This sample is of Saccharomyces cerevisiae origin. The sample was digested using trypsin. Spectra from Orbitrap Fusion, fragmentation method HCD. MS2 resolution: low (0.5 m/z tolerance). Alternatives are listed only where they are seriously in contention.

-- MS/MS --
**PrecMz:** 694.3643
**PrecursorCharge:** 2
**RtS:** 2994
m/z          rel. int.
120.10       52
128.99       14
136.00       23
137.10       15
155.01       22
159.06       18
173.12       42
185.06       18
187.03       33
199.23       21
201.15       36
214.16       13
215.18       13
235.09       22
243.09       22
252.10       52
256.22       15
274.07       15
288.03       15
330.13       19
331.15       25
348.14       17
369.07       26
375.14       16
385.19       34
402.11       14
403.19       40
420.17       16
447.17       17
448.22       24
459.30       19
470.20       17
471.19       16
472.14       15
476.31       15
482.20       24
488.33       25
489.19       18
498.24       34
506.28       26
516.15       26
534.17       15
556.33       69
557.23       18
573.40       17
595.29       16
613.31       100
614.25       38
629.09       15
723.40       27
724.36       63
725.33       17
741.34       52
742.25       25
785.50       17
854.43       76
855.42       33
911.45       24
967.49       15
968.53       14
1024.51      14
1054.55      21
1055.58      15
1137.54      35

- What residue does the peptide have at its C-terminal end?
  Lysine, i.e. K.

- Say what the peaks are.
  y5 459.30 | y6 556.33 | y7 613.31 | y8 741.34 | y9 854.43 | y10 967.49 | y11 1054.55 | b2 187.03 | b5 534.17 | y1-H2O 128.99 | y7-H2O 595.29 | y8-NH3 724.36 | b4-H2O 403.19 | b5-H2O 516.15 | b9-H2O 911.45 | a2 159.06 | a5 506.28 | immonium F 120.10 | y6 13C 557.23 | y7 13C 614.25 | y8-NH3 13C 725.33 | y8 13C 742.25 | y9 13C 855.42 | y11 13C 1055.58

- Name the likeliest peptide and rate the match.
  EGFSLIQGPPGTGK
Est. probability: 99%
Lower-ranked matches: none found

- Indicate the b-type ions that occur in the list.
  b2 and b5.